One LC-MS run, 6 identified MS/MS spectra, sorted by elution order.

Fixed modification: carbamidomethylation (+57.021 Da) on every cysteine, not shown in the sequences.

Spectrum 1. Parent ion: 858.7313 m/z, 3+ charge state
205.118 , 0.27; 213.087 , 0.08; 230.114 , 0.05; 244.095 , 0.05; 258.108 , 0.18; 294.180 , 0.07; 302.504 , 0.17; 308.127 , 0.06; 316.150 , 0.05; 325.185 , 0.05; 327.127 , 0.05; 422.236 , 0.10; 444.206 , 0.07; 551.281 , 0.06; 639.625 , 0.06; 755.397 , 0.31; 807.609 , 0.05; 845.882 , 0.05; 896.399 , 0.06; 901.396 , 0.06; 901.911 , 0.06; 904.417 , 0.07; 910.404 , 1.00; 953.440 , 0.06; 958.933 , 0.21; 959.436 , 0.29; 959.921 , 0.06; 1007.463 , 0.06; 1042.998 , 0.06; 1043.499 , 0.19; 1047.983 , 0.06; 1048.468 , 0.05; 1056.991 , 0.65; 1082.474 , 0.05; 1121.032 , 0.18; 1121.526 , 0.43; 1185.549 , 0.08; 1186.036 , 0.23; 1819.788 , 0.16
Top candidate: GGEGGETGSKVERPEGYEPPVQESV - 0.90
Precursor error: -6.2 ppm
Protein's organism: Nasonia vitripennis
Measured neutral mass: 2573.172 Da
Order not shown by the fragments: G1-E3, G4-V11, E12-Y17, S24-V25
Ions assigned:
y2	205.118
QE-CO internal	230.114
b3	244.095
QE internal	258.108
PPV internal	294.180
y3-H2O	316.150
PVQ internal	325.185
PPVQ internal	422.236
y4-H2O	444.206
PPVQE internal	551.281
y7	755.397
b17^2+	845.882
b18-H2O^2+	901.396
b18-NH3^2+	901.911
b18^2+	910.404
b19^2+	958.933
b11	959.436
b20^2+	1007.463
b21-H2O^2+	1047.983
b21-NH3^2+	1048.468
b21^2+	1056.991
b22^2+	1121.032
b22^2+ M+1	1121.526
b23^2+	1185.549
b18	1819.788

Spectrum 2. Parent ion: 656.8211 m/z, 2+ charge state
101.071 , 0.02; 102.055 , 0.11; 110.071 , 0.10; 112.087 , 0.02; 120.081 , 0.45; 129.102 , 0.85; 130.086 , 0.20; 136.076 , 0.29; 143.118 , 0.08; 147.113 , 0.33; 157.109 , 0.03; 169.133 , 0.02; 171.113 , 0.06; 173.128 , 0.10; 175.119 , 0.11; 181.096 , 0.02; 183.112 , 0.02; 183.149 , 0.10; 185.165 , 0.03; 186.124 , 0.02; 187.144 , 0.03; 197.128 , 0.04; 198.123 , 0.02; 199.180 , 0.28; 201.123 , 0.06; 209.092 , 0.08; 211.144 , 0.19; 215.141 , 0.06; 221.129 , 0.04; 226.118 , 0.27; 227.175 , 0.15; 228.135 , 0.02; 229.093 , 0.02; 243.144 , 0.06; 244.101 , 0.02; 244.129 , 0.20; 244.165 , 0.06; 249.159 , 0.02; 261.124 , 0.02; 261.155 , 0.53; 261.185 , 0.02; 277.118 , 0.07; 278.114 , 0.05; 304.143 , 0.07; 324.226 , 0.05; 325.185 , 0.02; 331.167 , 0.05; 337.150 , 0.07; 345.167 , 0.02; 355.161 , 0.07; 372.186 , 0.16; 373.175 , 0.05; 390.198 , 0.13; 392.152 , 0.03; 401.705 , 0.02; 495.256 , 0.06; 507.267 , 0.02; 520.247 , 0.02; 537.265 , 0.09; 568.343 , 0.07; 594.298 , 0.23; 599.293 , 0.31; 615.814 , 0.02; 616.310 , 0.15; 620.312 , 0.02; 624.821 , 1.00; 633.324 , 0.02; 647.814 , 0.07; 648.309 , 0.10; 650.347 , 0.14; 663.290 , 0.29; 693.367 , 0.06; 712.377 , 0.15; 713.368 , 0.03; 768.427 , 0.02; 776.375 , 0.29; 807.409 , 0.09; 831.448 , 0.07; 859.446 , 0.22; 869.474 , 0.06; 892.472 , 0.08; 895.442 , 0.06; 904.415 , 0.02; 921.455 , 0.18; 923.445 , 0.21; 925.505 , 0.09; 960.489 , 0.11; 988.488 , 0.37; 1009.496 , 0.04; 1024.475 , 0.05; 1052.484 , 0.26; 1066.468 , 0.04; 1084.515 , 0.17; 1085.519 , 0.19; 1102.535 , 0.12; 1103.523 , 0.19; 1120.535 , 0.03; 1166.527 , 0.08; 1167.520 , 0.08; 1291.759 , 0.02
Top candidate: RM(+15.99)PFDLFENK - 0.99
Precursor error: -0.4 ppm
Protein's organism: Nasonia vitripennis
Measured neutral mass: 1311.628 Da
Order not shown by the fragments: R1-M2, P3-D5
Ions assigned:
immonium E	102.055
immonium R-NH3	112.087
immonium F	120.081
y1-H2O	129.102
y1-NH3	130.086
y1	147.113
y2-H2O	243.144
y2-NH3	244.129
y2	261.155
b2	304.143
y3-H2O	372.186
y3-NH3	373.175
y3	390.198
y4	537.265
b5-CH4SO	599.293
p-CH4SO^2+	624.821
y5-NH3	633.324
p-H2O^2+	647.814
p-NH3^2+	648.309
y5	650.347
b5	663.290
b6-CH4SO	712.377
b6	776.375
b7-CH4SO	859.446
a7	895.442
b7	923.445
b8-CH4SO	988.488
y8	1009.496
b8	1052.484
b9-CH4SO	1102.535
b9	1166.527
Probably mixed in: LLYNNVSNFAR, 2+, precursor 655.85. Ions: y1 175.119, b2 227.175, y4 507.267, y5 594.298, y6 693.367, y7 807.409, y8 921.455, y9 1084.515

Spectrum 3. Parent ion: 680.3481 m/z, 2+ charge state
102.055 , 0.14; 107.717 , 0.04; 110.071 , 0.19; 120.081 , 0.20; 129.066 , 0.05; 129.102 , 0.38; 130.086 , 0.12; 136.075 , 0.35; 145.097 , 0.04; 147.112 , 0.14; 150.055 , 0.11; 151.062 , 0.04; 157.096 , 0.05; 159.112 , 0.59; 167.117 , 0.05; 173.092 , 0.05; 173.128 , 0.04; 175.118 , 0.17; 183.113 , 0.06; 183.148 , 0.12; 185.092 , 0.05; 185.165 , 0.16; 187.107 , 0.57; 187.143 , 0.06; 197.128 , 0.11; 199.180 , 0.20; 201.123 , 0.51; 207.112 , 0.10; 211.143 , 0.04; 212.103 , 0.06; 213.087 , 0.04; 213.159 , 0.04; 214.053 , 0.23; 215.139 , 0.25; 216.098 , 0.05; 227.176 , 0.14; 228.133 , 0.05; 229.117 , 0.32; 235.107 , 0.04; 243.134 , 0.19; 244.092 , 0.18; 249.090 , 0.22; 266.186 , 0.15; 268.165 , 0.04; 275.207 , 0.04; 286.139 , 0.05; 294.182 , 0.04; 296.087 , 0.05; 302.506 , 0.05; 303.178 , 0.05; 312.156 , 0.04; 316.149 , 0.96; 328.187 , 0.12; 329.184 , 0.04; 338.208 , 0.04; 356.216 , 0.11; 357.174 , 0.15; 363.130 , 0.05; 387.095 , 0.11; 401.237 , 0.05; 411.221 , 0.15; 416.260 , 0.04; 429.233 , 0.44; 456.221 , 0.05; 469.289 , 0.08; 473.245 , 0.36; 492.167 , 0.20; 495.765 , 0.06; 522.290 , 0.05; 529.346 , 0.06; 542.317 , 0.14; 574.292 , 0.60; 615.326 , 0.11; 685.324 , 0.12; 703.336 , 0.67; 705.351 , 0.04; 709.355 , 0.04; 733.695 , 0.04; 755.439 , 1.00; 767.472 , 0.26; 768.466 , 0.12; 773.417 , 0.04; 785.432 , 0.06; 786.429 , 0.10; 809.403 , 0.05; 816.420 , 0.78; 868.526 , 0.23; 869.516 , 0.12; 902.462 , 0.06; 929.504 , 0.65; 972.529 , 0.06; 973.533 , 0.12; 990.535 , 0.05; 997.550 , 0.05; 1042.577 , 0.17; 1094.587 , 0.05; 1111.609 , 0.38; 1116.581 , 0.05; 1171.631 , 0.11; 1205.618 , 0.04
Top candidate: TM(+15.99)NELPELLQR - 0.99
Precursor error: -3.5 ppm
Measured neutral mass: 1358.682 Da
Order not shown by the fragments: T1-M2, P6-E7
Ions assigned:
immonium E	102.055
y1	175.118
b2-CH4SO	185.092
b2	249.090
y2	303.178
b3	363.130
y3	416.260
b4	492.167
y4	529.346
y6	755.439
y7	868.526
y8	997.550
y9-NH3	1094.587
y9	1111.609
Probably mixed in: SVEILLETPNSR, 2+, precursor 679.37. Ions: b2 187.107, b3 316.149, b4 429.233, y4 473.245, b5 542.317, y5 574.292, y6 703.336, y7 816.420, y8 929.504, y10 1171.631

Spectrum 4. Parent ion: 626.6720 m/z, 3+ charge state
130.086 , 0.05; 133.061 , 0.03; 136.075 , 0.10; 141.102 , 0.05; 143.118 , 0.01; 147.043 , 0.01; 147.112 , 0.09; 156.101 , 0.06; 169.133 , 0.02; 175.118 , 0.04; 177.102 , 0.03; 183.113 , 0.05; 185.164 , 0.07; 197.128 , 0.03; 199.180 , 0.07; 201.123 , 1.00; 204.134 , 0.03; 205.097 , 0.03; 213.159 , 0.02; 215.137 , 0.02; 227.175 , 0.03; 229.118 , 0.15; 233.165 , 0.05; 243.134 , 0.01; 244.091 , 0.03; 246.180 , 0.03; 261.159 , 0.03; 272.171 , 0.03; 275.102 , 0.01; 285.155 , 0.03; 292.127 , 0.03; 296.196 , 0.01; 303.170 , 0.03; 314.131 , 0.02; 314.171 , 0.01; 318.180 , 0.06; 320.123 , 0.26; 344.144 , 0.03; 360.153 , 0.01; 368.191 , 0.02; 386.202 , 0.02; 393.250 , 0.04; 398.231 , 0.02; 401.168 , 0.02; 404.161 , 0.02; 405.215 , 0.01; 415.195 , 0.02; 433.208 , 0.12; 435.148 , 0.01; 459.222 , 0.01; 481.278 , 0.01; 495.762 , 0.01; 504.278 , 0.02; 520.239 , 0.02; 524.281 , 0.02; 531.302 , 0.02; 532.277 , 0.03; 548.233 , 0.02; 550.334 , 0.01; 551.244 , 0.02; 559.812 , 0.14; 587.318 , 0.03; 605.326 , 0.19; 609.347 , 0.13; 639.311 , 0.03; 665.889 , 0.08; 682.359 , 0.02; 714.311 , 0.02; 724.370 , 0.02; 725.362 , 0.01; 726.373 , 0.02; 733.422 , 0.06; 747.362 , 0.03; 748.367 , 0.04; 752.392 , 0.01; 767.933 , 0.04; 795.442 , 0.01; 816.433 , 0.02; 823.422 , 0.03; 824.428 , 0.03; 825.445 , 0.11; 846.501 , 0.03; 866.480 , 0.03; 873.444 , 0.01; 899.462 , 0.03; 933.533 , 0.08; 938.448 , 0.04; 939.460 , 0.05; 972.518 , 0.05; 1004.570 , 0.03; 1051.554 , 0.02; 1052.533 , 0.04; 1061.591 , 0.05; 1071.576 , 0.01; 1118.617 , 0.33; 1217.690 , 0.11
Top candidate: DIDGFLVGGASLKPDFVK - 0.99
Precursor error: +0.4 ppm
Protein's organism: Nasonia vitripennis
Measured neutral mass: 1876.994 Da
Order not shown by the fragments: D1-I2, P14-D15
Ions assigned:
y1-NH3	130.086
y1	147.112
GF-CO internal	177.102
LV-CO internal	185.164
y3^2+	197.128
a2	201.123
GF internal	205.097
LV internal	213.159
b2	229.118
FL-CO internal	233.165
y2	246.180
FL internal	261.159
VGGA internal	285.155
y5^2+	303.170
GFL internal	318.180
DGF internal	320.123
b3	344.144
PDF internal	360.153
y3	393.250
b4	401.168
IDGF internal	433.208
PDFV internal	459.222
a5	520.239
y10^2+	531.302
b5	548.233
y11^2+	559.812
y5-H2O	587.318
y5	605.326
y12^2+	609.347
y13^2+	665.889
y6	733.422
y15^2+	767.933
y16-H2O^2+	816.433
y16^2+	825.445
y7	846.501
y8	933.533
y9	1004.570
y10	1061.591
y11	1118.617
y12	1217.690

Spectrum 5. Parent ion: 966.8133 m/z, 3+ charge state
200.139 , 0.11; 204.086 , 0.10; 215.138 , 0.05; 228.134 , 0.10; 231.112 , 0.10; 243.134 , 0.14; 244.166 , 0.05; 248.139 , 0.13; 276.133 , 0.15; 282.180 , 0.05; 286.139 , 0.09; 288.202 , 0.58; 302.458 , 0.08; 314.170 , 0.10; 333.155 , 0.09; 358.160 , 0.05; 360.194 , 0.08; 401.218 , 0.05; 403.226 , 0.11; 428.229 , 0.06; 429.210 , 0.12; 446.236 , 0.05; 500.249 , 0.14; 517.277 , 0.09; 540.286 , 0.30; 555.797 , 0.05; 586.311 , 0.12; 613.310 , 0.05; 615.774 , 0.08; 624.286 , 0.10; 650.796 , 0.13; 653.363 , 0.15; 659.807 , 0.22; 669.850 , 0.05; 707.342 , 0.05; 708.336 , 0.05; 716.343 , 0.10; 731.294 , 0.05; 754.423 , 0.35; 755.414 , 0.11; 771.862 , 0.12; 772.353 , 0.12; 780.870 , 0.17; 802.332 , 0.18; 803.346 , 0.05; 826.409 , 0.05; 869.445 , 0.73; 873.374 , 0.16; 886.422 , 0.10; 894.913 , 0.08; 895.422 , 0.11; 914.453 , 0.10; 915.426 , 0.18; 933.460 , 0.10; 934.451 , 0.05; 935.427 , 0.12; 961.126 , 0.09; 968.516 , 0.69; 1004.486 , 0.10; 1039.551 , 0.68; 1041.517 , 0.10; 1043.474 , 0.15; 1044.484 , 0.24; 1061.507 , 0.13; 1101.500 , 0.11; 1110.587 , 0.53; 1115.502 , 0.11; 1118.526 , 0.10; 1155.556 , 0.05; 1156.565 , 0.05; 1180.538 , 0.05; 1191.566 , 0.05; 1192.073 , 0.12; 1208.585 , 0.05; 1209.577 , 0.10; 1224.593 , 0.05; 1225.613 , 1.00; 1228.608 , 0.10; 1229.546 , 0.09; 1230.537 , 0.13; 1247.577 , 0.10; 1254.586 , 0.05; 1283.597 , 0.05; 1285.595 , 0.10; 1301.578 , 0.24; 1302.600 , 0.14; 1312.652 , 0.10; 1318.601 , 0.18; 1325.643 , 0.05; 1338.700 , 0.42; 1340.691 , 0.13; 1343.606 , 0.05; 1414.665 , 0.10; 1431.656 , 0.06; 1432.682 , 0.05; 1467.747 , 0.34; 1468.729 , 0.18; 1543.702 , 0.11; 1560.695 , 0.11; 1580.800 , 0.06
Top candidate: QFGLAGKDDWEALEIDAAVDTIHDLR - 0.99
Precursor error: -0.5 ppm
Protein's organism: Nasonia vitripennis
Measured neutral mass: 2897.418 Da
Order not shown by the fragments: Q1-F2, G6-D8, D9-W10, L25-R26
Ions assigned:
TI internal	215.138
LE internal	243.134
a2	248.139
b2	276.133
AVD internal	286.139
y2	288.202
EAL internal	314.170
b3	333.155
EID internal	358.160
y3	403.226
b4-H2O	428.229
b4-NH3	429.210
b4	446.236
b5-NH3	500.249
b5	517.277
y4	540.286
y10^2+	555.797
y11^2+	613.310
b11-NH3^2+	615.774
b11^2+	624.286
b12-H2O^2+	650.796
y5	653.363
b12^2+	659.807
y12^2+	669.850
b13-H2O^2+	707.342
b13^2+	716.343
y6	754.423
b14-H2O^2+	771.862
b14-NH3^2+	772.353
b14^2+	780.870
y7	869.445
b16-NH3^2+	886.422
b16^2+	894.913
b16^2+ M+1	895.422
b9-NH3	915.426
p-NH3^3+	961.126
y8	968.516
y9	1039.551
y18^2+	1041.517
b10-NH3	1101.500
y10	1110.587
b10	1118.526
y21^2+	1191.566
y21^2+ M+1	1192.073
y11-NH3	1208.585
y11	1225.613
b11-H2O	1229.546
b11-NH3	1230.537
b11	1247.577
b12-NH3	1301.578
b12	1318.601
y12	1338.700
b13-NH3	1414.665
y13	1467.747
b14-NH3	1543.702
y14	1580.800

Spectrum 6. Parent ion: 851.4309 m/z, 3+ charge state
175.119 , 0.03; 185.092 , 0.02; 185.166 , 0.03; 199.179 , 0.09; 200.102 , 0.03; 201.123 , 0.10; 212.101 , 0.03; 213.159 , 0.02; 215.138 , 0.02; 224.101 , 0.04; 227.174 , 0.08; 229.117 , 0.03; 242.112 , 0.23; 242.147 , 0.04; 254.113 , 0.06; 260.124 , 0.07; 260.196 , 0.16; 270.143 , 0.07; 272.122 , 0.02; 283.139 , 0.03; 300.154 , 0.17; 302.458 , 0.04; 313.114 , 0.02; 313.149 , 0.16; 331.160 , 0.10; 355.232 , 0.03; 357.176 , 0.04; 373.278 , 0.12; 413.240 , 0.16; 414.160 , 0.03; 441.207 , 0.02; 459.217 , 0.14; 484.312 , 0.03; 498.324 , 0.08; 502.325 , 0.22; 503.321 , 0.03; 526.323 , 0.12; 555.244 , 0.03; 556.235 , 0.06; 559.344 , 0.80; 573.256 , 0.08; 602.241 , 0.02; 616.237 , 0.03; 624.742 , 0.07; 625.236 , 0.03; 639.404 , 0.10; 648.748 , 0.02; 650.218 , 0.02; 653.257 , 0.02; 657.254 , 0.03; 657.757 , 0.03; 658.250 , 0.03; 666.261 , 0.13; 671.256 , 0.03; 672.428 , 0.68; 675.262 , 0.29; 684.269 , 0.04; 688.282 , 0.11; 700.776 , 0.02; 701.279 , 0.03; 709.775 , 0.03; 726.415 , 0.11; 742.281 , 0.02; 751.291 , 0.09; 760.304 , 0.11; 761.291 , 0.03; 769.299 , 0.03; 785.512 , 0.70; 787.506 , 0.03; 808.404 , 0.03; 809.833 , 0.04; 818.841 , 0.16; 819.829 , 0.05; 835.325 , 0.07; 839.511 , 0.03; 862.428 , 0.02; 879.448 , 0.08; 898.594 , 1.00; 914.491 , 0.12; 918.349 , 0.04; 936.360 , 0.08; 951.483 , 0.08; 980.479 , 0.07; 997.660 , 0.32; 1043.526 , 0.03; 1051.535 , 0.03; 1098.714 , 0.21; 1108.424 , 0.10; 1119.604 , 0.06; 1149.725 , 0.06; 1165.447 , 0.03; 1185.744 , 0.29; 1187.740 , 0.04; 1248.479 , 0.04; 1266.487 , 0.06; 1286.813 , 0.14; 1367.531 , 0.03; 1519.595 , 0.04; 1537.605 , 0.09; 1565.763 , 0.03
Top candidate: ASTAQNDM(+15.99)TGDGTTSTVLLIGELLK - 0.99
Precursor error: +0.8 ppm
Protein's organism: Nasonia vitripennis
Measured neutral mass: 2551.271 Da
Order not shown by the fragments: A1-T3, G10-D11, L24-K25
Ions assigned:
VL-CO internal	185.166
LL-CO internal	199.179
AQ internal	200.102
TV internal	201.123
VL internal	213.159
LL internal	227.174
b3-H2O	242.112
b3	260.124
y2	260.196
IGE internal	300.154
b4-H2O	313.149
b4	331.160
y3	373.278
LIGE internal	413.240
b5-H2O	441.207
b5	459.217
y4-H2O	484.312
y4	502.325
b6-H2O	555.244
b6-NH3	556.235
y5	559.344
b6	573.256
b7-NH3	671.256
y6	672.428
b7	688.282
y7	785.512
b8	835.325
y8	898.594
b9-H2O	918.349
b9	936.360
y9	997.660
y10	1098.714
b11	1108.424
b12	1165.447
y11	1185.744
b13-H2O	1248.479
b13	1266.487
y12	1286.813
b14	1367.531
b16-H2O	1537.605

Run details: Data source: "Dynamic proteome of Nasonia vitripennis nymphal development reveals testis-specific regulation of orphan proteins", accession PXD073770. organism=Nasonia vitripennis. Protein digestion was performed with trypsin. Analysis was carried out on Q Exactive HF.